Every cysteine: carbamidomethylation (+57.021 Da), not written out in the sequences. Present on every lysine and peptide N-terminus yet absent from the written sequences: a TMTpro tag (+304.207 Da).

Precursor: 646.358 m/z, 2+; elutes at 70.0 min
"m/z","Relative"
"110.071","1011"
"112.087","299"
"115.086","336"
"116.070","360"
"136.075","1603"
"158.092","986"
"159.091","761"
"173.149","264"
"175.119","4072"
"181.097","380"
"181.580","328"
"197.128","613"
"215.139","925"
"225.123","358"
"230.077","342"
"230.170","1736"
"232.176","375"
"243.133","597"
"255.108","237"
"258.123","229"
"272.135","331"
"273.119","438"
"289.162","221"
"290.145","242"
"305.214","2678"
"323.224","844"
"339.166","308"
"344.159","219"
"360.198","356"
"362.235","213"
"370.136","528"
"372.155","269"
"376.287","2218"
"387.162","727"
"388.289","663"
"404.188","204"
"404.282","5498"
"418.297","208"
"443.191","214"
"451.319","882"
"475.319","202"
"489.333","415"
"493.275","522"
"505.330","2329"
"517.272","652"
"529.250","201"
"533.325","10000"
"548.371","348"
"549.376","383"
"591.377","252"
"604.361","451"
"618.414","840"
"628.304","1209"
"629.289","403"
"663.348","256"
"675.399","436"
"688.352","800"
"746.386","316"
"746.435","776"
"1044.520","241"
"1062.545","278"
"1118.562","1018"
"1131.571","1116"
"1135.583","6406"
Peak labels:
m/z 175.119: y1
m/z 289.162: y3
m/z 360.198: y4
m/z 688.352: y7
m/z 362.235: b1
m/z 475.319: b2
m/z 604.361: b3
m/z 675.399: b4
m/z 746.435: b5
m/z 158.092: y1-NH3
m/z 272.135: y3-NH3
m/z 529.250: y5-NH3
m/z 112.087: immonium R-NH3
m/z 159.091: immonium W
m/z 305.214: tag ion
Proposed peptide: GIEAAWAGGR
Estimated probability: 99%
Share of listed intensity explained: 20%
Cleavages seen: 8 of 9
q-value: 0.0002
Neutral mass: 1290.701 Da
Stretches of unproven order: none

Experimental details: This one is from Mus musculus. Sample details: material: chondrocytes; extract: total protein (unenriched); fraction: 04. The proteins were cleaved with trypsin. The instrument in this experiment was Orbitrap Fusion Lumos.